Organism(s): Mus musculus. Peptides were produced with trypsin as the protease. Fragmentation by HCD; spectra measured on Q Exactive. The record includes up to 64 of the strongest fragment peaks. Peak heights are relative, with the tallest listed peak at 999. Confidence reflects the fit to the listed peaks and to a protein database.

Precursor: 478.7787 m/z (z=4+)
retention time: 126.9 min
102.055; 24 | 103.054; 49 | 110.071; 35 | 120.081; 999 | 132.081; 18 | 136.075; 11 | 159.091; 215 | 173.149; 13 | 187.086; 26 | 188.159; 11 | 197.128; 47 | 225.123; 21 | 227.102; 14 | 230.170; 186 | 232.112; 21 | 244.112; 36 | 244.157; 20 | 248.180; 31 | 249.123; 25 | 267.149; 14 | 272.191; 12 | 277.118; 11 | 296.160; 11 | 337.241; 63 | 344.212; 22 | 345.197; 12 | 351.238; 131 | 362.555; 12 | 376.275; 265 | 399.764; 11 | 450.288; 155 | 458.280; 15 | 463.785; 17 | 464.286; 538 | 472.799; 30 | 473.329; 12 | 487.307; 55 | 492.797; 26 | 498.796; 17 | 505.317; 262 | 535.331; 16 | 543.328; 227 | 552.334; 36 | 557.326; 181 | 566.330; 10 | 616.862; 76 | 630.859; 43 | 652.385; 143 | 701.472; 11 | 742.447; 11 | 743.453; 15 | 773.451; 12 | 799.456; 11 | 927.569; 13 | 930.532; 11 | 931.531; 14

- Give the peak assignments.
  376.275,y1
505.317,y2
652.385,y3
799.456,y4
344.212,b1
701.472,b2
351.238,b2 2+
399.764,b3 2+
927.569,b4
464.286,b4 2+
557.326,b5 2+
630.859,b6 2+
487.307,y2-H2O
244.157,y2-H2O 2+
227.102,internal-PE
249.123,internal-FE-CO
277.118,internal-FE
102.055,immonium E
120.081,immonium F
159.091,immonium W
230.170,cleaved tag

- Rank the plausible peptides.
  1) (tmt)-NK(tmt)PEWFFEK(tmt) | 0.99

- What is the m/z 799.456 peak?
  Identity of m/z 799.456: y4 - the last 4 residues (FFEK), charge 1+.

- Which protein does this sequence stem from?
  Glutathione S-transferase omega-1 (Gsto1, O09131), residues 58 to 66.

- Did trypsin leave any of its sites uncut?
  There are none.

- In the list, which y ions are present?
  y1, y2, y3 and y4.